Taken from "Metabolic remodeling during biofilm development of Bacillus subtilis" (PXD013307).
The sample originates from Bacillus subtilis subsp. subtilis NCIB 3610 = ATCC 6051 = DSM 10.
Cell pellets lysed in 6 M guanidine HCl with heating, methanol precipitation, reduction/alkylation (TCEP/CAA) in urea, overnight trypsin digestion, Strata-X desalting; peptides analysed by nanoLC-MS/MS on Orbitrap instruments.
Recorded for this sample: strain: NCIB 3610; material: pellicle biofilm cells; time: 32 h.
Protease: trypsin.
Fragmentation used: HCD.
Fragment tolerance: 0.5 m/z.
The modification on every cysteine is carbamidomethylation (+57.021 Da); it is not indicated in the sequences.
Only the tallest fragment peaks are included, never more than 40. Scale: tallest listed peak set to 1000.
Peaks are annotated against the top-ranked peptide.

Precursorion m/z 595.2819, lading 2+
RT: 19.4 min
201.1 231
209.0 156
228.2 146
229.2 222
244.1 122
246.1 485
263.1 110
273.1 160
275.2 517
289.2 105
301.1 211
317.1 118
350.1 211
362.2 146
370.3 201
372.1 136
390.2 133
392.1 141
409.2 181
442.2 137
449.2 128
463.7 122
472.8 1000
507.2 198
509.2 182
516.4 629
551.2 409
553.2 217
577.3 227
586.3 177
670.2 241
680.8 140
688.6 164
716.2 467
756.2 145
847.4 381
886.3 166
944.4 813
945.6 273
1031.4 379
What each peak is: 275.2 = y2 | 390.2 = y3 | 553.2 = y4 | 716.2 = y5 | 847.4 = y6 | 944.4 = y7 | 472.8 = y7²⁺ | 1031.4 = y8 | 516.4 = y8²⁺ | 246.1 = b3 | 372.1 = y3-H2O | 228.2 = b3-H2O | 586.3 = precursor-H2O²⁺ | 945.6 = y7 M+1
Proposed peptides:
- SASPMYYDKK [secure, 99%]
Molecular formula: C53H80N12O17S; Theoretical neutral mass: 1188.5485 Da; Intensity explained: 56%; From protein: Toxin YwqJ (ywqJ, P96722); Residues: 198-207; Species: Bacillus subtilis; Measured neutral mass: 1188.549 Da; Stretches of unproven order: S1-A2